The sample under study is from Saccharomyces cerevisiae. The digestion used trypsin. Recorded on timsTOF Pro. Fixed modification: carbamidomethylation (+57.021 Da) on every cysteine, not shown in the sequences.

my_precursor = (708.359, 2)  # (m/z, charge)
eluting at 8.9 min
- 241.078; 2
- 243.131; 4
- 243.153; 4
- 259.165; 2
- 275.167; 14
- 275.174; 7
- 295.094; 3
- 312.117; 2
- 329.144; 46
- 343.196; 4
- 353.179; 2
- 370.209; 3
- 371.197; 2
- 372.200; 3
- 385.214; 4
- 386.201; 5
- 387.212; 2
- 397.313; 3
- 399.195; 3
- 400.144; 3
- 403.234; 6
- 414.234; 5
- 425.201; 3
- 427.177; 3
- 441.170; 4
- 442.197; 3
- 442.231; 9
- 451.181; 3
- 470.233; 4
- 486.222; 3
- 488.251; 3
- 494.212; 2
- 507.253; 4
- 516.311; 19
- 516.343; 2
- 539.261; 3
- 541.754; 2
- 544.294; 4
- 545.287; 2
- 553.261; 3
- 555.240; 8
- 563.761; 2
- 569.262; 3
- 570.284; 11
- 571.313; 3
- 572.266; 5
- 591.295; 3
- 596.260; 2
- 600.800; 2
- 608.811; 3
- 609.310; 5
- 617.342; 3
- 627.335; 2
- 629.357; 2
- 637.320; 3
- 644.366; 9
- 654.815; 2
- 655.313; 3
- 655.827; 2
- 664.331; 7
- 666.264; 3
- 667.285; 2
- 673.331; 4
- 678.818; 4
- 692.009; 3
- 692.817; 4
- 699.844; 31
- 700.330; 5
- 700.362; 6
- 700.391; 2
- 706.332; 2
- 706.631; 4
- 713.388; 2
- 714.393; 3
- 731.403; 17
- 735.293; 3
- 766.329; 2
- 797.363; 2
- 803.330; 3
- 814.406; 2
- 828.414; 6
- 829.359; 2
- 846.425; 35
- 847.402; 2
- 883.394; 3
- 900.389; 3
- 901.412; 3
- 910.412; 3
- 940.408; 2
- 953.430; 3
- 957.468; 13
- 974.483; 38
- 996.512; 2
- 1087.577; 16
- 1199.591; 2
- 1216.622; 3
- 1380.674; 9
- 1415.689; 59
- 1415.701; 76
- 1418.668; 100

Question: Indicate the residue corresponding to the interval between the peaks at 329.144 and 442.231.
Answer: Between the peaks lies a gap of 113.087, matching leucine or isoleucine (L/I), for which the residue mass is 113.084.

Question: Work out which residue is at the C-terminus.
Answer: Lysine [K].

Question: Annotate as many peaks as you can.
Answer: [(275.174, "y2+"), (312.117, "b3-NH3+"), (329.144, "b3+"), (370.209, "int(QLQ)"), (386.201, "y3-NH3+"), (403.234, "y3+"), (414.234, "a4+"), (425.201, "b4-NH3+"), (442.231, "b4+"), (486.222, "int(ELQD)"), (516.311, "y4+"), (544.294, "y9++"), (553.261, "b5-NH3+"), (570.284, "b5+"), (608.811, "y10++"), (627.335, "y5-NH3+"), (644.366, "y5+"), (664.331, "y11-NH3++"), (699.844, "precursor-NH3++"), (713.388, "y6-H2O+"), (731.403, "y6+"), (828.414, "y7-H2O+"), (846.425, "y7+"), (883.394, "b8-NH3+"), (900.389, "b8+"), (957.468, "y8-NH3+"), (974.483, "y8+"), (1087.577, "y9+"), (1199.591, "y10-NH3+"), (1216.622, "y10+"), (1415.701, "precursor+")]

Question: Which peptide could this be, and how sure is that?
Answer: AQELQDSQLQQK
ID confidence: 99%
Alternatives: nothing close

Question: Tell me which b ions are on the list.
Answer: b3, b4, b5 and b8.

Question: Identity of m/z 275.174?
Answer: For m/z 275.174, the assignment is y2+: the last 2 residues (QK), charge 1+.

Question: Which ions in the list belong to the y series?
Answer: y2, y3, y4, y5, y6, y7, y8, y9 and y10.